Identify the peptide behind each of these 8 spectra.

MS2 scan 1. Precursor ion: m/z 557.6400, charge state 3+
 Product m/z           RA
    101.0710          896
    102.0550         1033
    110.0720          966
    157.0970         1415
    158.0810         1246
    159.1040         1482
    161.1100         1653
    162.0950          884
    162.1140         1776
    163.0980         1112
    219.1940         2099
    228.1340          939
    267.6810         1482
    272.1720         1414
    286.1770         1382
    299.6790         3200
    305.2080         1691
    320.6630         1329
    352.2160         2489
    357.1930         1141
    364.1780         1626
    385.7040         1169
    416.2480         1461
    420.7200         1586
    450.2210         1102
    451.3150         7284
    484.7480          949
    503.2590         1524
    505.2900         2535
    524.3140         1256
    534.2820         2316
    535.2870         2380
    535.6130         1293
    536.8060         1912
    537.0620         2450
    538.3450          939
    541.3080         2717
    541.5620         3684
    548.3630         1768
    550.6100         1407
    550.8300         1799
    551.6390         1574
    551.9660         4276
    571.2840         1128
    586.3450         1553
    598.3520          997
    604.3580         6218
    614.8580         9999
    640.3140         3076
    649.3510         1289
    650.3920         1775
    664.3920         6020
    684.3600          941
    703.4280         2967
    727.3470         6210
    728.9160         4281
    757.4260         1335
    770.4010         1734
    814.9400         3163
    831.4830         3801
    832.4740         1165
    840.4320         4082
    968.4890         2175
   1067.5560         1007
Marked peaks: 503.26 -> y4, 640.31 -> y5 +H, 320.66 -> y5 2+, 727.35 -> y6 +S, 364.18 -> y6 2+, 840.43 -> y7 +I, 420.72 -> y7 2+, 968.49 -> y8 +Q, 484.75 -> y8 2+, 1067.56 -> y9 +V, 534.28 -> y9 2+, 505.29 -> b2 +[iTRAQ8plex]-EA, 604.36 -> b3 +V, 703.43 -> b4 +V, 831.48 -> b5 +Q, 649.35 -> b9 2+, 357.19 -> y3-NH3, 586.35 -> b3-H2O, 551.64 -> parent-H2O 3+, 551.97 -> parent-NH3 3+, 101.07 -> imm Q, 102.06 -> imm E, 110.07 -> imm H
Sequence: [iTRAQ8plex]-EAVVQISHEQAR - very strong

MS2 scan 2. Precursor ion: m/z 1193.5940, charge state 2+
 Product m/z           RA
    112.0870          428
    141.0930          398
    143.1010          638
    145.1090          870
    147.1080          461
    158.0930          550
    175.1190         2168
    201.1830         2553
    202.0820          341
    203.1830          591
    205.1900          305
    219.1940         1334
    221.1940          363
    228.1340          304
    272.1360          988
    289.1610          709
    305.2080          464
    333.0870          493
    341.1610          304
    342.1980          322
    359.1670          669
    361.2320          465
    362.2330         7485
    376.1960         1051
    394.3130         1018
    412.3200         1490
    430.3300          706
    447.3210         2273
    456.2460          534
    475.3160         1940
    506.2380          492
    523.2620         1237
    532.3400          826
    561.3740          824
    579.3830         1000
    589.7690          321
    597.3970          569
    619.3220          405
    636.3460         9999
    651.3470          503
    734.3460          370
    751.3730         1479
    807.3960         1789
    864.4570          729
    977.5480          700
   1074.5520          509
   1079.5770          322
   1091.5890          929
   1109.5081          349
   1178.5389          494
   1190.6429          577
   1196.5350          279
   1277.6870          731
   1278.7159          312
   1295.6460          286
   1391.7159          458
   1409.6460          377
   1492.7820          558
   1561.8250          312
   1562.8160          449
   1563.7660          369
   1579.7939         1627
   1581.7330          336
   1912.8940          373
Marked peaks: 175.12 -> y1 +R, 289.16 -> y2 +N, 376.20 -> y3 +S, 523.26 -> y4 +F, 636.35 -> y5 +L, 751.37 -> y6 +D, 864.46 -> y7 +L, 977.55 -> y8 +L, 1091.59 -> y9 +N, 1190.64 -> y10 +V, 1277.69 -> y11 +S, 1391.72 -> y12 +N, 1492.78 -> y13 +T, 1579.79 -> y14 +S, 362.23 -> b1 +[iTRAQ8plex]-G, 475.32 -> b2 +I, 532.34 -> b3 +G, 807.40 -> b5 +C[Carbamidomethyl]D, 1109.51 -> b8 +STN, 1196.54 -> b9 +S, 1295.65 -> b10 +V, 1409.65 -> b11 +N, 158.09 -> y1-NH3, 272.14 -> y2-NH3, 359.17 -> y3-NH3, 506.24 -> y4-NH3, 619.32 -> y5-NH3, 734.35 -> y6-NH3, 1074.55 -> y9-NH3, 1561.83 -> y14-H2O, 1178.54 -> b9-H2O, 447.32 -> a2, 202.08 -> int(NS), 228.13 -> int(NL), 333.09 -> int(GC[Carbamidomethyl]D), 456.25 -> int(NLLD), 112.09 -> imm R-NH3, 1562.82 -> y14-H2O isotope
Sequence: [iTRAQ8plex]-GIGC[Carbamidomethyl]DSTNSVNLLDLFSNR - very strong

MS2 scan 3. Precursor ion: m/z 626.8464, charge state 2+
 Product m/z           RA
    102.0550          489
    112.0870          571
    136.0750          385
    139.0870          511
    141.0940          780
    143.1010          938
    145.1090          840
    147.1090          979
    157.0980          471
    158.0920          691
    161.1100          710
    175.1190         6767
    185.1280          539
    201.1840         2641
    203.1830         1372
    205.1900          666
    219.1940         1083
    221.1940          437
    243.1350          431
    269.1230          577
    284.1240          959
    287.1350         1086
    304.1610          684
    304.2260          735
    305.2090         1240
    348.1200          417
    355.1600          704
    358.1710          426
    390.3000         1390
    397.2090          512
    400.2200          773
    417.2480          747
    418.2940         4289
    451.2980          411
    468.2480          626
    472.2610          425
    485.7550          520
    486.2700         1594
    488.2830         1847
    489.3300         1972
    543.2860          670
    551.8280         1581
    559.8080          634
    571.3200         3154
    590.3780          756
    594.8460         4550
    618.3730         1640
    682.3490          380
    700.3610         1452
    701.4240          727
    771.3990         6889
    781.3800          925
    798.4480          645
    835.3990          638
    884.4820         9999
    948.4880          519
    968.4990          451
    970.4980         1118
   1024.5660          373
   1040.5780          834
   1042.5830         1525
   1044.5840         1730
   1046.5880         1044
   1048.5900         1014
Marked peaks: 175.12 -> y1 +R, 304.16 -> y2 +E, 417.25 -> y3 +L, 488.28 -> y4 +A, 835.40 -> y7 +AEM[Oxidation], 418.29 -> b1 +[iTRAQ8plex]-I, 489.33 -> b2 +A, 618.37 -> b3 +E, 158.09 -> y1-NH3, 287.14 -> y2-NH3, 400.22 -> y3-NH3, 571.32 -> y5-CH4SO, 700.36 -> y6-CH4SO, 771.40 -> y7-CH4SO, 390.30 -> a1, 590.38 -> a3, 594.85 -> parent-CH4SO 2+, 348.12 -> int(AEM[Oxidation]), 102.06 -> imm E, 112.09 -> imm R-NH3
Sequence: [iTRAQ8plex]-IAEM[Oxidation]ALER - very strong

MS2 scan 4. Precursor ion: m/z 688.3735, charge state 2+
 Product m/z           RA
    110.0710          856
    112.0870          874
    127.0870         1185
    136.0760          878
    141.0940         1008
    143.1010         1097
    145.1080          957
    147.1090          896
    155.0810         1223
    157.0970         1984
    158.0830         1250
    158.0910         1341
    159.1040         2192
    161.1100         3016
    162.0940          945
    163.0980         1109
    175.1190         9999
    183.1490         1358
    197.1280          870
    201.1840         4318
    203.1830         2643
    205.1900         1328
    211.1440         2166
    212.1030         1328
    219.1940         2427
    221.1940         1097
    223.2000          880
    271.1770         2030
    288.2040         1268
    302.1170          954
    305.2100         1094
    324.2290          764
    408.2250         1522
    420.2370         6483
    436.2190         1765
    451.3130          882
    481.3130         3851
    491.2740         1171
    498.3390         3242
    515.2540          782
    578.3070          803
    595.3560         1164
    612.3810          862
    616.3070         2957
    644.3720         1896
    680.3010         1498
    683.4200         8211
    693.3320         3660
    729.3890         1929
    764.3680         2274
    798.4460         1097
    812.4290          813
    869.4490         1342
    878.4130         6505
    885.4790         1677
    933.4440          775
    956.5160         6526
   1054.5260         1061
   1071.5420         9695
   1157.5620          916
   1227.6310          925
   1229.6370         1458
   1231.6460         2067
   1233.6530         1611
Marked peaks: 175.12 -> y1 +R, 288.20 -> y2 +I, 498.34 -> y4 +PL, 612.38 -> y5 +N, 683.42 -> y6 +A, 798.45 -> y7 +D, 885.48 -> y8 +S, 956.52 -> y9 +A, 420.24 -> b1 +[iTRAQ8plex]-D, 491.27 -> b2 +A, 578.31 -> b3 +S, 693.33 -> b4 +D, 764.37 -> b5 +A, 878.41 -> b6 +N, 158.09 -> y1-NH3, 271.18 -> y2-NH3, 481.31 -> y4-NH3, 595.36 -> y5-NH3, 183.15 -> int(PL-CO), 211.14 -> int(PL), 212.10 -> int(NP), 324.23 -> int(PLI), 112.09 -> imm R-NH3, 305.21 -> tag ion
Sequence: [iTRAQ8plex]-DASDANPLIR - very strong

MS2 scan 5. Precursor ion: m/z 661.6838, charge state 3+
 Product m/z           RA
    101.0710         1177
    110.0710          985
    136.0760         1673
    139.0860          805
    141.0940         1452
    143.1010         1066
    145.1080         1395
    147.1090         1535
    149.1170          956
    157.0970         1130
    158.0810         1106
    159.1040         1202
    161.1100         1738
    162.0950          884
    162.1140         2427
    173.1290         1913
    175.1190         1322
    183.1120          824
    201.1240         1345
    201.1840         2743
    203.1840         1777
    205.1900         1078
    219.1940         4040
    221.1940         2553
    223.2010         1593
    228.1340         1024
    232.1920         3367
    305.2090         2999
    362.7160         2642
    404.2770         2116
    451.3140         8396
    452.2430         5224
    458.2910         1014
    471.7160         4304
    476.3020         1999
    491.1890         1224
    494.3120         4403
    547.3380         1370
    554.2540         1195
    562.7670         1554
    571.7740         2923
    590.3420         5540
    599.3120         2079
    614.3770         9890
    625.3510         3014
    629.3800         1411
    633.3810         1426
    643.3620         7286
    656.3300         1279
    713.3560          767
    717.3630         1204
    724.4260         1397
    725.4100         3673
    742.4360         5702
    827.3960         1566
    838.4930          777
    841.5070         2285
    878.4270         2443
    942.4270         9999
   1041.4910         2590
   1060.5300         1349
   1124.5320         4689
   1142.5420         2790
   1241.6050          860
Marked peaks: 451.31 -> y1 +K[iTRAQ8plex], 614.38 -> y2 +Y, 742.44 -> y3 +Q, 841.51 -> y4 +V, 452.24 -> b1 +[iTRAQ8plex]-M[Oxidation], 599.31 -> b2 +F, 656.33 -> b3 +G, 713.36 -> b4 +G, 827.40 -> b5 +N, 942.43 -> b6 +D, 1041.49 -> b7 +V, 1142.54 -> b8 +T, 1241.61 -> b9 +V, 724.43 -> y3-H2O, 725.41 -> y3-NH3, 878.43 -> b6-CH4SO, 1124.53 -> b8-H2O, 173.13 -> int(VT-CO), 183.11 -> int(VT-H2O), 201.12 -> int(VT), 228.13 -> int(VQ), 101.07 -> imm Q, 136.08 -> imm Y, 305.21 -> tag ion
Sequence: [iTRAQ8plex]-M[Oxidation]FGGNDVTVQYK[iTRAQ8plex] - very strong

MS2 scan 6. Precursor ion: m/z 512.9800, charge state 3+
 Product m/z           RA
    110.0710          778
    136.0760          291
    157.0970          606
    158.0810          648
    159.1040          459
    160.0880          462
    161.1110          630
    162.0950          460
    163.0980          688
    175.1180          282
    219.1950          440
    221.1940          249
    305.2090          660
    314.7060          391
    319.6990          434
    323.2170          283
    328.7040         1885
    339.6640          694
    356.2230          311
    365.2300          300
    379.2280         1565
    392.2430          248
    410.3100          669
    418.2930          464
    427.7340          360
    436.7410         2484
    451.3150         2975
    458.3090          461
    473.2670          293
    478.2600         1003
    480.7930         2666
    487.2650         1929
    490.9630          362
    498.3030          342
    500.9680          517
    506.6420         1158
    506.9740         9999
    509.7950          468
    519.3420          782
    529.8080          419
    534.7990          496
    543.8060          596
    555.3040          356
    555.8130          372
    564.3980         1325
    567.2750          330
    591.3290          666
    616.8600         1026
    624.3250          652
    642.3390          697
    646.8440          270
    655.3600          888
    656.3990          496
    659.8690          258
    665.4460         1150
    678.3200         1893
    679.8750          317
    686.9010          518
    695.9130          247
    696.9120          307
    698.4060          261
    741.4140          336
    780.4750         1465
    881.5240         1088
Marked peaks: 451.32 -> y1 +K[iTRAQ8plex], 564.40 -> y2 +L, 665.45 -> y3 +T, 780.48 -> y4 +D, 881.52 -> y5 +T, 509.80 -> y6 2+ +H, 418.29 -> b1 +[iTRAQ8plex]-L, 519.34 -> b2 +T, 656.40 -> b3 +H, 328.70 -> b3 2+, 379.23 -> b4 2+ +T, 436.74 -> b5 2+ +D, 487.27 -> b6 2+ +T, 543.81 -> b7 2+ +L, 319.70 -> b3-H2O 2+, 427.73 -> b5-H2O 2+, 478.26 -> b6-H2O 2+, 534.80 -> b7-H2O 2+, 506.97 -> parent-H2O 3+, 110.07 -> imm H, 305.21 -> tag ion
Sequence: [iTRAQ8plex]-LTHTDTLK[iTRAQ8plex] - very strong

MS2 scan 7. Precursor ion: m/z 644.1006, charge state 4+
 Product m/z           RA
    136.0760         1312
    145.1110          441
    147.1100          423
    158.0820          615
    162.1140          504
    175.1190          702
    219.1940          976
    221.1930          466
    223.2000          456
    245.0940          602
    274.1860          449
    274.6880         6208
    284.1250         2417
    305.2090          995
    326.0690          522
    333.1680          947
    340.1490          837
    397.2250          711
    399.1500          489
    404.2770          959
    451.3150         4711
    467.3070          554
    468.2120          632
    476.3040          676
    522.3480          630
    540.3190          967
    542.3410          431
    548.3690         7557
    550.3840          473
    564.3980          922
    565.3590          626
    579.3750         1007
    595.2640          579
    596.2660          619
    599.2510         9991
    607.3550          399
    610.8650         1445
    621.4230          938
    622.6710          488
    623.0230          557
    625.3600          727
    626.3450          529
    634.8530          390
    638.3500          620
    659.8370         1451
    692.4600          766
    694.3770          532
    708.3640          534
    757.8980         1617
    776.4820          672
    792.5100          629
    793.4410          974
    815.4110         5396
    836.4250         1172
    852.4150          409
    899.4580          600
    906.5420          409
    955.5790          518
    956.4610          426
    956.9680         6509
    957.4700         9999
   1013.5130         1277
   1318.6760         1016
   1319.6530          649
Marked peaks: 451.32 -> y1 +K[iTRAQ8plex], 548.37 -> y2 +P, 274.69 -> y2 2+, 776.48 -> y4 +DI, 404.28 -> b1 +[iTRAQ8plex]-V, 1318.68 -> b9, 659.84 -> b9 2+, 708.36 -> b10 2+ +P, 757.90 -> b11 2+ +V, 815.41 -> b12 2+ +D, 899.46 -> b14 2+ +PA, 956.97 -> b15 2+ +D, 1013.51 -> b16 2+ +I, 284.13 -> int(DPA), 399.15 -> int(DPAD), 957.47 -> b15 2+ isotope
Sequence: [iTRAQ8plex]-VTSQGFQHEPVDPADIPK[iTRAQ8plex] - very strong

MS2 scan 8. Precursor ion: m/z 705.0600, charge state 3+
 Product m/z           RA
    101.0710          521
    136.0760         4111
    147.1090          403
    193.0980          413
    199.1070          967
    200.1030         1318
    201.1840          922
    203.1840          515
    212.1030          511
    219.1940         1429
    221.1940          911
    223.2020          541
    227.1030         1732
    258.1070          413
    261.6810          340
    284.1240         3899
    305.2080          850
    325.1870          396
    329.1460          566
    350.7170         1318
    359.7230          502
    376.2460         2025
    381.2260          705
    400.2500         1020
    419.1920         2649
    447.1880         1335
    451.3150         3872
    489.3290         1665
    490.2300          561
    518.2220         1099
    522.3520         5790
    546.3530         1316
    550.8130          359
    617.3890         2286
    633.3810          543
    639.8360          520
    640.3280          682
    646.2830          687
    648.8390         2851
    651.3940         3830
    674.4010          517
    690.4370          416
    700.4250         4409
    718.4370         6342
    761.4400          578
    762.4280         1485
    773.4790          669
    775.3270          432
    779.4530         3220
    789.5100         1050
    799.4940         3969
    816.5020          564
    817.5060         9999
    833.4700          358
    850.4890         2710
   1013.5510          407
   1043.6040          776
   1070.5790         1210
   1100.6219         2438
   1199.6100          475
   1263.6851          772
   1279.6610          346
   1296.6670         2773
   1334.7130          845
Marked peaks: 451.32 -> y1 +K[iTRAQ8plex], 522.35 -> y2 +A, 261.68 -> y2 2+, 651.39 -> y3 +E, 779.45 -> y4 +Q, 850.49 -> y5 +A, 1013.55 -> y6 +Y, 1070.58 -> y7 +G, 1199.61 -> y8 +E, 1296.67 -> y9 +P, 648.84 -> y9 2+, 376.25 -> b1 +[iTRAQ8plex]-A, 489.33 -> b2 +L, 546.35 -> b3 +G, 617.39 -> b4 +A, 718.44 -> b5 +T, 817.51 -> b6 +V, 1043.60 -> b8 +PE, 1100.62 -> b9 +G, 1263.69 -> b10 +Y, 1334.71 -> b11 +A, 633.38 -> y3-H2O, 761.44 -> y4-H2O, 762.43 -> y4-NH3, 381.23 -> y4-H2O 2+, 833.47 -> y5-NH3, 639.84 -> y9-H2O 2+, 640.33 -> y9-NH3 2+, 700.43 -> b5-H2O, 799.49 -> b6-H2O, 690.44 -> a5, 789.51 -> a6, 199.11 -> int(PE-CO), 200.10 -> int(AQ), 227.10 -> int(PE), 258.11 -> int(QE), 284.12 -> int(PEG), 329.15 -> int(AQE), 447.19 -> int(PEGY), 518.22 -> int(PEGYA), 646.28 -> int(PEGYAQ), 101.07 -> imm Q, 136.08 -> imm Y
Sequence: [iTRAQ8plex]-ALGATVPEGYAQEAK[iTRAQ8plex] - very strong

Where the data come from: The sample was taken from Phaeodactylum tricornutum. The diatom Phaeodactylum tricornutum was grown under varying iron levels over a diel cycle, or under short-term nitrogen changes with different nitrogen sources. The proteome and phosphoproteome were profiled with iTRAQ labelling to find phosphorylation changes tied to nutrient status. The protease used was trypsin. The mass spectrometer used for acquisition was LTQ Orbitrap Velos.